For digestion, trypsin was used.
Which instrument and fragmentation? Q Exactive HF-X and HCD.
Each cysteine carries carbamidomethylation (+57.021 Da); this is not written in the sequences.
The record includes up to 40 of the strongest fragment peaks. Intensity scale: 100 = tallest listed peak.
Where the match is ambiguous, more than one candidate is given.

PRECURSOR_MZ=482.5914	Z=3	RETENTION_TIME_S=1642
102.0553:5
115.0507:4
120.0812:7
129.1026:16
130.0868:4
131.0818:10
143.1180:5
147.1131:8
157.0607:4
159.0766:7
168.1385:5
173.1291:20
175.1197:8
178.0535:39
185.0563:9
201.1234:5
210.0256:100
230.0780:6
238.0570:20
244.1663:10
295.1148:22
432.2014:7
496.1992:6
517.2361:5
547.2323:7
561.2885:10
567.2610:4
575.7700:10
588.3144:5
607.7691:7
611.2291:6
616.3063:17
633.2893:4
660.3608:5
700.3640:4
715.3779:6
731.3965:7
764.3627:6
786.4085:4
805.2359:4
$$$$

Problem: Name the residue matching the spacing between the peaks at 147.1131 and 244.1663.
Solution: The spacing of 97.0532 matches proline (P), whose residue mass is 97.0528.

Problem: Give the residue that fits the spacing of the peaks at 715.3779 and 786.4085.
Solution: Gap of 71.0306 observed, consistent with residue mass 71.0371 for alanine (A).

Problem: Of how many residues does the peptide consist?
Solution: Residue count: 14.

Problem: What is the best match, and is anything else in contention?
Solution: {"RESGSVVAVSTEPK": 0.99}

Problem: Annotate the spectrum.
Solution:
102.06 → Imm-E
129.10 → y1-H2O
130.09 → y1-NH3
147.11 → y1
244.17 → y2
517.24 → b5
561.29 → y5
588.31 → a6
616.31 → b6
660.36 → y6
715.38 → b7
731.40 → y7
786.41 → b8

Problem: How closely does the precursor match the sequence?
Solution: With a calculated m/z of 482.5913, the error comes to +0.1 ppm.